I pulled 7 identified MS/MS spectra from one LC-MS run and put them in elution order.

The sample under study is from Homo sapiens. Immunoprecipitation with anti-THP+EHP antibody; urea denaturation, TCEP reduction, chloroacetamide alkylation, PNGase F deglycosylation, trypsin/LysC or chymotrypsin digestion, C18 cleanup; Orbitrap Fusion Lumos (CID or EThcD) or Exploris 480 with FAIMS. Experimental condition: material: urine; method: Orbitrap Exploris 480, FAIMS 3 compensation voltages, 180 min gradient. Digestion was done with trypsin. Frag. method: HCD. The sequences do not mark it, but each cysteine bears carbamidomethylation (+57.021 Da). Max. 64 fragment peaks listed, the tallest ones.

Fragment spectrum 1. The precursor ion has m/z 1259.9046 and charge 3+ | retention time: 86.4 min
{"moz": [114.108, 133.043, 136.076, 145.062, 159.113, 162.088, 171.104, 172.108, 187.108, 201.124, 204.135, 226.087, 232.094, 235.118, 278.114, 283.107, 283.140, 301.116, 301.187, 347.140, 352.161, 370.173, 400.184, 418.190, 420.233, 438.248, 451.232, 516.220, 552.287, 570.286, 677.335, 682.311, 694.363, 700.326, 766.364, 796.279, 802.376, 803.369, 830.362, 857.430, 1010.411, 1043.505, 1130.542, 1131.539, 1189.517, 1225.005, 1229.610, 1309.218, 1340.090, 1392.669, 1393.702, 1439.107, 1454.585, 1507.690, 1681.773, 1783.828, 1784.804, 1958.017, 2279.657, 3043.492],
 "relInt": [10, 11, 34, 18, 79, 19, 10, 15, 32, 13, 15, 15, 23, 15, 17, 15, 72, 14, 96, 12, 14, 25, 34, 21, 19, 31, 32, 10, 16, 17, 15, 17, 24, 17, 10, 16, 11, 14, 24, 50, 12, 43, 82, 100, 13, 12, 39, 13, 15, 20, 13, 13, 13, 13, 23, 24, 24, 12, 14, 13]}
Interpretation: SVSGSPGQSVTISCTGTSSDVGGYNYVSWYQQHPGK
Estimated confidence: fairly confident
Calculated monoisotopic mass: 3776.7013 Da
Bond coverage: 13 of 35
What each peak is: y2 204.135; y3 301.187; y4 438.248; y6 694.363; y7 857.430; y8 1043.505; y9 1130.542; y10 1229.610; y11 1392.669; y15 1783.828; b2 187.108; b5 418.190; b8 700.326; y4-H2O 420.233; y6-NH3 677.335; b5-H2O 400.184; b8-H2O 682.311; a2 159.113; SG internal 145.062; VT internal 201.124; SGS internal 232.094; HP internal 235.118; YN internal 278.114; PGQ internal 283.140; SPGQ internal 370.173; PGQSVT internal 570.286; imm C(cam) 133.043; imm Y 136.076; y9 iso1 1131.539

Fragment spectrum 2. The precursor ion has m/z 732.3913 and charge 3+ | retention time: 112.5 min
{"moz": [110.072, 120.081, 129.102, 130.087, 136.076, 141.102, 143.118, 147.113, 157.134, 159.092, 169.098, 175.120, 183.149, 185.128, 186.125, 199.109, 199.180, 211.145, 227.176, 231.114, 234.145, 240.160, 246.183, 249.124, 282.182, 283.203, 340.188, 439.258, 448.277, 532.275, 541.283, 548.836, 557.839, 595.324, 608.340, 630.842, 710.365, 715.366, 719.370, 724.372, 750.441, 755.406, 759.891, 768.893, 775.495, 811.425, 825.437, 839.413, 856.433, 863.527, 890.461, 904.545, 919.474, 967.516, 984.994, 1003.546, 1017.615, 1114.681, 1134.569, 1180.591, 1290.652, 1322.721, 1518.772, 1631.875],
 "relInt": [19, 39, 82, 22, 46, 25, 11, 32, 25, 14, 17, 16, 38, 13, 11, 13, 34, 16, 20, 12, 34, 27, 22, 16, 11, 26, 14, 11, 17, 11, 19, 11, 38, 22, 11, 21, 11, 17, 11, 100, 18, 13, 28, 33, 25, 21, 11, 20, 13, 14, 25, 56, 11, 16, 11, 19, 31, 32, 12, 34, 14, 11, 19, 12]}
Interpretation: ILMATDLDSEDKSLVYIIR
Estimated confidence: fairly confident
Calculated monoisotopic mass: 2194.1555 Da
Bond coverage: 5 of 18
What each peak is: y1 175.120; y7 863.527; y11 1322.721; y16++ 919.474; y17++ 984.994; b2 227.176; y12-H2O++ 710.365; a2 199.180; imm Y 136.076

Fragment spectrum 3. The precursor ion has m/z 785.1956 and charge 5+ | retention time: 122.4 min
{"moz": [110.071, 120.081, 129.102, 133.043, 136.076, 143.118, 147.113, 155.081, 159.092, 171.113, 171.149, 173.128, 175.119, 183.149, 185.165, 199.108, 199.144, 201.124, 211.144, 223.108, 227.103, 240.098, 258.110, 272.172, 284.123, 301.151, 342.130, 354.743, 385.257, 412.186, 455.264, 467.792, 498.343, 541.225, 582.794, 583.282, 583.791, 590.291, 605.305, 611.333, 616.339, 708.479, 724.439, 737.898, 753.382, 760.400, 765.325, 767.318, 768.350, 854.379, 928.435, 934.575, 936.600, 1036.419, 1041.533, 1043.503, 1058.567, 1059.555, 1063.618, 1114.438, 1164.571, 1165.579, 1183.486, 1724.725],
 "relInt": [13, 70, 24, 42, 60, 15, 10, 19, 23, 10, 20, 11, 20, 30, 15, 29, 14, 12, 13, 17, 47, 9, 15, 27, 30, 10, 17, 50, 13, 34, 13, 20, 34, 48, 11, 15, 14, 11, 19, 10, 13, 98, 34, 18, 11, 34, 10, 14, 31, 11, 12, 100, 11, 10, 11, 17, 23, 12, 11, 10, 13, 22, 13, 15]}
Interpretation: VVAQGVGIPEDSIFTM[Oxidation]ADRGECVPGEQEPEPILIPR
Estimated confidence: fairly confident
Calculated monoisotopic mass: 3920.9288 Da
Bond coverage: 11 of 35
What each peak is: y1 175.119; y2 272.172; y3 385.257; y4 498.343; y6 708.479; y6++ 354.743; y8 934.575; y8++ 467.792; y9 1063.618; y13++ 737.898; b2 199.144; b5 455.264; b8 724.439; a2 171.149; PGE internal 284.123; PED internal 342.130; PGEQ internal 412.186; PGEQE internal 541.225; imm F 120.081; imm C(cam) 133.043

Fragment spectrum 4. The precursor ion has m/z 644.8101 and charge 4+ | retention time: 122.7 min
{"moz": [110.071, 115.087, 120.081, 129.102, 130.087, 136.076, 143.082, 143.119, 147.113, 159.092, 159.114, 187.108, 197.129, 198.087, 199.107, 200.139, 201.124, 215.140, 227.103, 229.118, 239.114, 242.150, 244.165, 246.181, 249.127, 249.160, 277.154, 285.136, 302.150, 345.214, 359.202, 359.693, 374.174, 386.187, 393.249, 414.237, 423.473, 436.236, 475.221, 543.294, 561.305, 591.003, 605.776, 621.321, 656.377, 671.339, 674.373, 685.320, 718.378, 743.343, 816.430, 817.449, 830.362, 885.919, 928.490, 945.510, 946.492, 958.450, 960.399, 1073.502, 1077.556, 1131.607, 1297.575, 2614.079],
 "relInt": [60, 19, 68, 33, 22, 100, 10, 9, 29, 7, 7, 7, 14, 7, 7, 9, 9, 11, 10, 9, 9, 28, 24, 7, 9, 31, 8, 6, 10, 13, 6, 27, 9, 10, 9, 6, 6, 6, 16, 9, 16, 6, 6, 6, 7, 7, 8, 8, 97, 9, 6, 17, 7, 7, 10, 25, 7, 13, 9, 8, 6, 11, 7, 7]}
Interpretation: LYFTHFDLELSHLCEYDFVK
Estimated confidence: fairly confident
Calculated monoisotopic mass: 2575.2093 Da
Bond coverage: 9 of 19
What each peak is: y1 147.113; y2 246.181; y3 393.249; y3++ 197.129; y5 671.339; y7 960.399; y8 1073.502; y9++ 605.776; y10 1297.575; b2 277.154; y1-H2O 129.102; y1-NH3 130.087; a2 249.160; imm H 110.071; imm F 120.081; imm Y 136.076

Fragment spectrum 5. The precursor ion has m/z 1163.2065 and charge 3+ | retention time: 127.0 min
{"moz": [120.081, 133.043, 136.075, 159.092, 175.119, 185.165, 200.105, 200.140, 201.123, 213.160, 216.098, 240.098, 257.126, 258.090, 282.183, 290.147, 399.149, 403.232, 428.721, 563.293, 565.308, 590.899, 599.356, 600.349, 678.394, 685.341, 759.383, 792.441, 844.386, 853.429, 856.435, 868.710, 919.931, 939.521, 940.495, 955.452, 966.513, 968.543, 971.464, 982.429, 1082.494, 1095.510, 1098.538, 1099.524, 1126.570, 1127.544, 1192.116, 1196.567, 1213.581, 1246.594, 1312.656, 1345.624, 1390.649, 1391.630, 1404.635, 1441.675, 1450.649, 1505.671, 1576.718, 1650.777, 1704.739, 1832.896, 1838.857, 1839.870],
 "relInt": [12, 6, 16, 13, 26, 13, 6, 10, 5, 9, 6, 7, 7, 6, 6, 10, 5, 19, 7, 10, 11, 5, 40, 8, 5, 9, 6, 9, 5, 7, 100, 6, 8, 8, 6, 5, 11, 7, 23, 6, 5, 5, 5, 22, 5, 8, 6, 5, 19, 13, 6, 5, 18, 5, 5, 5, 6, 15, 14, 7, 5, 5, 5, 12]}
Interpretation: NIWRDPALCCYLSPGDEQVNCFNINYLR
Estimated confidence: fairly confident
Calculated monoisotopic mass: 3486.5908 Da
Bond coverage: 12 of 27
What each peak is: y1 175.119; y4 565.308; y5 678.394; y6 792.441; y7 939.521; y8 1099.524; y9 1213.581; y10 1312.656; y15 1838.857; y15++ 919.931; b5 685.341; b7 853.429; b8 966.513; y8-NH3 1082.494; y9-NH3 1196.567; y24-H2O++ 1450.649; a2 200.140; PAL internal 282.183; PGDE internal 399.149; imm F 120.081; imm C(cam) 133.043; imm Y 136.075; imm W 159.092

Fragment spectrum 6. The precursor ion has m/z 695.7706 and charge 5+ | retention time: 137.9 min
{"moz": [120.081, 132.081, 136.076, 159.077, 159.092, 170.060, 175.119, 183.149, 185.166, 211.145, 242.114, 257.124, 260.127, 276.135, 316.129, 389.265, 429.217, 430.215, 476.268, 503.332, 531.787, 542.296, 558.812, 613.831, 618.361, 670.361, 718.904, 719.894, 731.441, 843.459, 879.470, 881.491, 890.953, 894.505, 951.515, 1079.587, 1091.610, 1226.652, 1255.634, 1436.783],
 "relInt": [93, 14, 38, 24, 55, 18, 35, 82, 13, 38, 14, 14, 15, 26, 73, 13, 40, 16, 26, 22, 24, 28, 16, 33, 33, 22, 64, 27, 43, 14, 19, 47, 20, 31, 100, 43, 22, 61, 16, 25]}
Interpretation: WELLQQM[Oxidation]NVGTRPINLEPIFQGYIDSLKR
Estimated confidence: fairly confident
Calculated monoisotopic mass: 3473.8129 Da
Bond coverage: 13 of 28
What each peak is: y1 175.119; y4 503.332; y5 618.361; y6 731.441; y7 894.505; y8 951.515; y8++ 476.268; y9 1079.587; y10 1226.652; y10++ 613.831; y12 1436.783; y12++ 718.904; b2 316.129; b3 429.217; b4 542.296; b5 670.361; y9-NH3++ 531.787; GT internal 159.077; PI-CO internal 183.149; PI internal 211.145; QQ internal 257.124; FQ internal 276.135; imm F 120.081; imm Y 136.076; imm W 159.092

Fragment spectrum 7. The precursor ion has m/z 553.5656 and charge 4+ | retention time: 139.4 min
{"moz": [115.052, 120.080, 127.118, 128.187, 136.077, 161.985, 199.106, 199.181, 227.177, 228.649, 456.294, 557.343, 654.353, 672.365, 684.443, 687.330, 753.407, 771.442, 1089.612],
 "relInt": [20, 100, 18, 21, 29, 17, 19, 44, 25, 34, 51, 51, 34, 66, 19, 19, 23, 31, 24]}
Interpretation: LLVGPTTLAQEGFLVDTPLAR
Estimated confidence: fairly confident
Calculated monoisotopic mass: 2210.2311 Da
Bond coverage: 5 of 20
What each peak is: y4 456.294; y4++ 228.649; y5 557.343; y6 672.365; y7 771.442; b2 227.177; y6-H2O 654.353; a2 199.181; PT internal 199.106; imm F 120.080